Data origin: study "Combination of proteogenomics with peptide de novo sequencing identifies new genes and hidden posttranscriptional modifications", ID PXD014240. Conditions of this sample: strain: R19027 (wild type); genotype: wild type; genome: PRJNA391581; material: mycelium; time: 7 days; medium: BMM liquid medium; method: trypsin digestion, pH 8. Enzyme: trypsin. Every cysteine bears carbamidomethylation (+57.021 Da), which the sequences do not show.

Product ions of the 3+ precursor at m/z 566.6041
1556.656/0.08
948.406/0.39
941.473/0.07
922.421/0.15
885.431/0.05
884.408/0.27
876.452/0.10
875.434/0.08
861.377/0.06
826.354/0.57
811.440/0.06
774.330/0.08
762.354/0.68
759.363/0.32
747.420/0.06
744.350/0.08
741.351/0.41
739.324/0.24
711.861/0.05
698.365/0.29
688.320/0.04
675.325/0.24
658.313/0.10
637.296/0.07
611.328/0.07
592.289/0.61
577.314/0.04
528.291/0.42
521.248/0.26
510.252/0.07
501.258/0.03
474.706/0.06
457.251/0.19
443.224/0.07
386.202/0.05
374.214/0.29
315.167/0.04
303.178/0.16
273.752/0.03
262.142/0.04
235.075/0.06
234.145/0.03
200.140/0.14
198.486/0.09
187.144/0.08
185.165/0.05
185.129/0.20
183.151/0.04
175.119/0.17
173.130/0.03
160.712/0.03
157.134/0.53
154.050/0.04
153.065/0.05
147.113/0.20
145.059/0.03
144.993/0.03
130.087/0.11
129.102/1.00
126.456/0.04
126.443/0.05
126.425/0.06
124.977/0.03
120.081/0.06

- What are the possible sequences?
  {"AKDGAGSATLSM(+15.99)AM(+15.99)AGAR": "99%"}

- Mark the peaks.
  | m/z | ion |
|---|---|
| 145.06 | int. GS |
| 175.12 | y(1) |
| 200.14 | b(2) |
| 235.08 | int. SM(+15.99) |
| 303.18 | y(3) |
| 315.17 | b(3) |
| 374.21 | y(4) |
| 443.22 | b(5) |
| 457.25 | y(5)-CH4SO |
| 521.25 | y(5) |
| 528.29 | y(6)-CH4SO |
| 592.29 | y(6) |
| 658.31 | b(8) |
| 675.33 | y(7)-CH4SO |
| 739.32 | y(7) |
| 741.35 | b(9)-H2O |
| 759.36 | b(9) |
| 762.35 | b(17)++ |
| 826.35 | y(8) |
| 922.42 | y(9)-NH3 |
| 941.47 | b(11)-H2O |

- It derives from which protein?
  Malate dehydrogenase (SMACR_08400, A0A8S8ZBS2), residues 232 to 249.

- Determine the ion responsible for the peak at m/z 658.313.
  m/z 658.313 is due to b(8), that is, the first 8 residues (AKDGAGSA), charge 1+.